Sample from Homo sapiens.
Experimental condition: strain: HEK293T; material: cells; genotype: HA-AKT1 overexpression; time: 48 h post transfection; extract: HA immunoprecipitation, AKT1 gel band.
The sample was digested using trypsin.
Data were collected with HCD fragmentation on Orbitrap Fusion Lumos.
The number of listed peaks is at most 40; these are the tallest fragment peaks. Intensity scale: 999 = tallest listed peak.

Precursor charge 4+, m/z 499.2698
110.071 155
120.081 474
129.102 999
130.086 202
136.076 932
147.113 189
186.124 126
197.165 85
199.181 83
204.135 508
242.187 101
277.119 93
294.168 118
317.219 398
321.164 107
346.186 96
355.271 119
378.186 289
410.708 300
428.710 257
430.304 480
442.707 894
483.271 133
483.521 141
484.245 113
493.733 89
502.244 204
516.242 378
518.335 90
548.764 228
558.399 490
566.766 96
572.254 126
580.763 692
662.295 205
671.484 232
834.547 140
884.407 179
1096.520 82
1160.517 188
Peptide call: HRVTM[Oxidation]NEFEYLKLLGK
How sure: high, 99%
Also possible: none close
Chemical formula: C90H144N24O25S
Precursor mass error: +2.3 ppm
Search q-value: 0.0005
Protein: RAC-alpha serine/threonine-protein kinase (AKT1, P31749)
Protein positions: 143-158
Protein's organism: Homo sapiens
Residues whose order the peaks leave open: H1-R2, V3-M5
Peak annotations: [(110.07, "imm(H)"), (120.08, "imm(F)"), (129.10, "y1-18"), (130.09, "y1-17"), (136.08, "imm(Y)"), (147.11, "y1"), (186.12, "y2-18"), (204.14, "y2"), (242.19, "LK internal"), (277.12, "EF internal"), (294.17, "b2"), (317.22, "y3"), (321.16, "b5^2"), (355.27, "LKL internal"), (378.19, "b6^2"), (430.30, "y4"), (442.71, "b7^2"), (483.27, "precursor-64^4"), (483.52, "precursor-64^4 iso1"), (516.24, "b8^2"), (518.34, "YLKL internal"), (558.40, "y5"), (572.25, "b9-17^2"), (580.76, "b9^2"), (662.30, "b10^2"), (671.48, "y6"), (834.55, "y7"), (884.41, "b7"), (1096.52, "b9-64"), (1160.52, "b9")]